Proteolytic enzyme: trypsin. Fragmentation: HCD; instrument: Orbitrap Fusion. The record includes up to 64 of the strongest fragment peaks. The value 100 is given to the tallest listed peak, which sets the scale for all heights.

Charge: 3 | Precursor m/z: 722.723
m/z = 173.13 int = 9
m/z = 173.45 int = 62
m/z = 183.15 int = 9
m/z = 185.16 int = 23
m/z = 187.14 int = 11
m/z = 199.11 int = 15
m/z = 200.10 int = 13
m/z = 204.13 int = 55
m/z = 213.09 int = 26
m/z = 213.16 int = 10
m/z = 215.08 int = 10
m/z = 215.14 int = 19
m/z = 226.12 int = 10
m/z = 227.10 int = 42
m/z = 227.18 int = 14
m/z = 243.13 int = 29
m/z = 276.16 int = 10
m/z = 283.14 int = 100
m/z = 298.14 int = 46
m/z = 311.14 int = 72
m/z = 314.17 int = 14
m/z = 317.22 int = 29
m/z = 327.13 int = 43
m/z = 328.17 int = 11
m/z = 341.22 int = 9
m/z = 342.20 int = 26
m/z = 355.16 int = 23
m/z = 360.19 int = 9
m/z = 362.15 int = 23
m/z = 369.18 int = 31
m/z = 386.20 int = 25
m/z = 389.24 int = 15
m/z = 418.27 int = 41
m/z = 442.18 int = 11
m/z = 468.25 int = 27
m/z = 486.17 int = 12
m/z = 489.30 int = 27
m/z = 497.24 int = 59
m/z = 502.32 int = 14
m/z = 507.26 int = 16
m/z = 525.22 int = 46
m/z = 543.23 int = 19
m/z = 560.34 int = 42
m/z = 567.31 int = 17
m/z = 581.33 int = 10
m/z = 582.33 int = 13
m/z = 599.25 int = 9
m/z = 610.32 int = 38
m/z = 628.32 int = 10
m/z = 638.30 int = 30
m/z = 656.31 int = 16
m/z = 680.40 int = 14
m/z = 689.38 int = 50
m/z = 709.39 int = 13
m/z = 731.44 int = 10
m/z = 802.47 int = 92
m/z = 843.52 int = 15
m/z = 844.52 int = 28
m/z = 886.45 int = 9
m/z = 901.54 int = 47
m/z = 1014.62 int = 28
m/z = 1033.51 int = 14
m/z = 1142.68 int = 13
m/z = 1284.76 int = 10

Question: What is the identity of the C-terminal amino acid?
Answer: Lysine, K.

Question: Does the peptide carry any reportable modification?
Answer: The answer is no.

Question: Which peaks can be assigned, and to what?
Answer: 204.13 [y2]; 317.22 [y3]; 418.27 [y4]; 489.30 [y5]; 560.34 [y6]; 689.38 [y7]; 802.47 [y8]; 901.54 [y9]; 1014.62 [y10]; 1142.68 [y11]; 1284.76 [y13]; 311.14 [b2]; 442.18 [b3]; 543.23 [b4]; 656.31 [b5]; 525.22 [b4-H2O]; 638.30 [b5-H2O]; 283.14 [a2]; 628.32 [a5]; 185.16 [internal LV-CO]; 187.14 [internal TI-CO]; 199.11 [internal PE-CO]; 200.10 [internal AQ]; 213.16 [internal LV]; 215.14 [internal TI]; 227.10 [internal PE]; 243.13 [internal IE]; 298.14 [internal PEA]; 314.17 [internal IEA]; 341.22 [internal QLV]; 342.20 [internal VIE]; 369.18 [internal PEAA]; 497.24 [internal PEAAQ]; 610.32 [internal PEAAQL]

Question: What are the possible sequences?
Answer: YFMTIPEAAQLVIEAATIGK (prob. 0.99)

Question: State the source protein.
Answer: Polysaccharide biosynthesis protein (cap5D, D5RFH5), residues 477 to 496.

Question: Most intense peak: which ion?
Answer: The ion observed at m/z 283.14 is a2. It represents the first 2 residues (YF), charge 1+, minus CO.